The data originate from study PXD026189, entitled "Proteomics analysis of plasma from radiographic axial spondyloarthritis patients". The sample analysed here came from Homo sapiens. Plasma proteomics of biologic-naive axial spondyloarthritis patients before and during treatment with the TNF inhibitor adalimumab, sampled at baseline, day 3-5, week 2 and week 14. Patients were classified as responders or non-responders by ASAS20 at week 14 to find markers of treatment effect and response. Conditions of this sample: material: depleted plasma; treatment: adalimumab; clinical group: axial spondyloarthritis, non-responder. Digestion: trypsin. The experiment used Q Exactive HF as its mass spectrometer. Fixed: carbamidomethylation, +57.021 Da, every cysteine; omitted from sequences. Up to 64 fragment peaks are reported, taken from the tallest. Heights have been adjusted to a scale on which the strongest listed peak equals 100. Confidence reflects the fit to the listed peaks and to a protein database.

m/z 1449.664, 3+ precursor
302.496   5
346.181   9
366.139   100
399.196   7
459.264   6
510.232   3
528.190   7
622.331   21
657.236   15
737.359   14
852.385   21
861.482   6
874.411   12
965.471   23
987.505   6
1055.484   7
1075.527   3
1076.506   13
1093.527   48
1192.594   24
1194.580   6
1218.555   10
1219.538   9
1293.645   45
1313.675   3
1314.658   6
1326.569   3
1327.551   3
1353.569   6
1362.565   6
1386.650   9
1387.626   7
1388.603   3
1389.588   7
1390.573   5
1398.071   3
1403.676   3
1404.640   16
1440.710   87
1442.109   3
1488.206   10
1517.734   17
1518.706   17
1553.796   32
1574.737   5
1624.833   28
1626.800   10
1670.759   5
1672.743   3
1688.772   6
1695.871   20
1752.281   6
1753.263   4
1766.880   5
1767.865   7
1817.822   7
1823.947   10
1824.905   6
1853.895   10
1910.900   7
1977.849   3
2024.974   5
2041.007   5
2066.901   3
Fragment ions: y12 = 1440.710 | y9 = 1093.527 | y11 = 1293.645 | y13 = 1553.796 | y14 = 1624.833 | y10 = 1192.594 | y8 = 965.471 | y5 = 622.331 | y7 = 852.385 | y15 = 1695.871 | b12 = 1517.734 | b11 = 1404.640 | y6 = 737.359 | y9-17 = 1076.506 | y17 = 1823.947 | b10 = 1218.555 | y3 = 346.181 | b9 = 1055.484 | b11-17 = 1387.626 | b15 = 1817.822 | b4 = 399.196 | y4 = 459.264 | b24-17^2+ = 1353.569 | b14 = 1688.772 | b13 = 1574.737 | b14-18 = 1670.759 | b5-17 = 510.232 | b25-18^2+ = 1388.603 | b16 = 1977.849 | b23^2+ = 1326.569 | y9-18 = 1075.527
Suggested sequence: NGNLQYDLHYWLGNECSQDESGAAAIFTVQLDDYLNGR (near certain, 99%)
Bonds covered: 23 of 37
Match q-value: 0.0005
Neutral mass: 4345.970 Da
Residues the ladder does not order: N1-L4, Q5-H9, S17-S21, G22-A23, N36-R38